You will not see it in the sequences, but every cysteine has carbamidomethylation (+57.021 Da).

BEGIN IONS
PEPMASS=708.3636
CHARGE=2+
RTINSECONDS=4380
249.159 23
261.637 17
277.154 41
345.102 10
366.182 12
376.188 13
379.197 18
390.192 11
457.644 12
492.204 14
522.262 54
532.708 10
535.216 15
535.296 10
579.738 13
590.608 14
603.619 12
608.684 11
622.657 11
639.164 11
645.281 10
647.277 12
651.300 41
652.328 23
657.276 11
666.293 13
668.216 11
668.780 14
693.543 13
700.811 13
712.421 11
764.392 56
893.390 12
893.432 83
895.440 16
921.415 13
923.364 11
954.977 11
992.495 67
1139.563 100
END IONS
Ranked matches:
1. YIFVELEPYSR (confidence 0.99)
Elemental formula: C68H98N14O19 | Bonds covered: 6 of 10 | Source protein: Mitochondrial import inner membrane translocase subunit Tim21 (TIMM21, Q3SZV6) | Taxon: Bos taurus | Measured neutral mass: 1414.713 Da | Residues the ladder does not order: Y1-I2, P8-R11
Assigned peaks: 1139.563 y9, 893.432 y7, 992.495 y8, 764.392 y6, 522.262 y4, 651.300 y5, 277.154 b2, 652.328 b5, 249.159 a2

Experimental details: The sample originates from Bos taurus. Sample details: material: pool of 4 embryos; time: blastocyst. Peptides were produced with trypsin as the protease. Instrument of acquisition: timsTOF.